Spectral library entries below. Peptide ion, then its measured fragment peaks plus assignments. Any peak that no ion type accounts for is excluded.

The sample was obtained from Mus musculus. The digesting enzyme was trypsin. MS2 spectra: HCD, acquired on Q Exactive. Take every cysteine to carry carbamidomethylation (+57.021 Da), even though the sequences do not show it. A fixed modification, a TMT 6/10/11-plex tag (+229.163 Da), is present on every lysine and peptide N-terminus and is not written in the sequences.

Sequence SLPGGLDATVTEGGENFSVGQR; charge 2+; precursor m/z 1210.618
112.087 11 immonium R-NH3
120.081 19 immonium F
155.082 48 internal PG
158.092 28 y_1-NH3
175.119 82 y_1
186.087 32 internal GQ
187.071 11 internal DA
212.103 85 internal PGG
230.170 632 intact tag
289.207 314 a_1
317.202 999 b_1
325.186 35 internal LPGG
343.173 25 y_3-NH3
360.200 44 y_3
402.292 345 a_2
412.276 102 b_2-H2O
430.286 400 b_2
440.214 74 internal PGGLD
459.267 24 y_4
527.340 20 b_3
546.298 31 y_5
584.361 52 b_4
641.381 75 b_5
693.364 30 y_6
726.472 38 a_6
754.465 30 b_6
807.412 64 y_7
869.493 128 b_7
936.452 12 y_8
940.531 21 b_8
1050.496 102 y_10
1280.586 53 y_12
1379.647 25 y_13
1480.695 19 y_14
1534.720 19 y_15-NH3
1551.738 77 y_15
1990.933 30 y_20
Confidence: 99%

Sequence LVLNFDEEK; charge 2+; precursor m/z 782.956
102.056 55 immonium E
120.081 220 immonium F
228.134 19 internal LN
230.171 999 intact tag
315.260 175 a_1
343.255 450 b_1
376.276 373 y_1
414.328 58 a_2
442.323 271 b_2
505.319 80 y_2
555.407 89 b_3
616.351 30 y_3-H2O
634.362 146 y_3
669.452 73 b_4
749.388 31 y_4
816.517 13 b_5
896.461 46 y_5
931.547 75 b_6
1010.497 56 y_6
1060.587 21 b_7
1123.583 32 y_7
1222.654 28 y_8
Confidence: 99%

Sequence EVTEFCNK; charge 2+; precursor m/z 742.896
120.081 33 immonium F
230.170 999 intact tag
331.218 287 a_1
359.213 528 b_1
376.276 229 y_1
430.287 96 a_2
458.282 225 b_2
473.291 38 y_2-NH3
490.320 110 y_2
531.334 24 a_3
541.320 23 b_3-H2O
559.330 117 b_3
650.350 142 y_3
660.379 53 a_4
670.362 36 b_4-H2O
688.372 201 b_4
734.384 22 precursor-NH3++
797.419 141 y_4
807.447 31 a_5
835.441 75 b_5
926.460 59 y_5
967.474 27 a_6
995.474 31 b_6
1027.509 115 y_6
1109.517 26 b_7
1126.576 61 y_7
Confidence: 99%

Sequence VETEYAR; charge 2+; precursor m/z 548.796
102.056 170 immonium E
112.087 170 immonium R-NH3
136.076 616 immonium Y
158.093 380 y_1-NH3
175.119 999 y_1
207.113 113 internal YA-CO
229.130 169 y_2-NH3
230.171 825 intact tag
235.108 84 internal YA
246.156 60 y_2
301.244 287 a_1
329.239 238 b_1
392.194 98 y_3-NH3
409.220 357 y_3
430.288 98 a_2
458.282 357 b_2
541.322 113 b_3-H2O
559.330 241 b_3
639.310 231 y_5
660.377 228 a_4
670.361 71 b_4-H2O
688.372 907 b_4
768.354 171 y_6
823.442 99 a_5
851.437 256 b_5
Confidence: 99%

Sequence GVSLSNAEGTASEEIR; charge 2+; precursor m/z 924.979
112.087 68 immonium R-NH3
158.093 261 y_1-NH3
175.119 923 y_1
217.082 69 internal SE
230.171 918 intact tag
259.093 74 internal EE
259.197 197 a_1
271.177 134 y_2-NH3
287.192 847 b_1
288.204 999 y_2
346.125 69 internal SEE
358.266 725 a_2
386.261 608 b_2
417.246 219 y_3
445.298 158 a_3
455.282 157 b_3-H2O
473.293 744 b_3
546.290 67 y_4
558.382 242 a_4
568.365 113 b_4-H2O
586.377 362 b_4
633.320 97 y_5
655.400 74 b_5-H2O
673.408 262 b_5
704.357 123 y_6
759.457 74 a_6
769.443 71 b_6-H2O
787.453 329 b_6
805.406 69 y_7
858.490 323 b_7
862.428 509 y_8
915.974 159 precursor-H2O++
916.472 331 precursor-NH3++
959.535 97 a_8
987.531 328 b_8
991.472 88 y_9
1044.549 64 b_9
1176.549 93 y_11
1263.581 190 y_12
1376.671 80 y_13
1377.664 81 y_13 isotope
1463.696 229 y_14
1561.750 89 b_14
1562.768 117 y_15
Confidence: 99%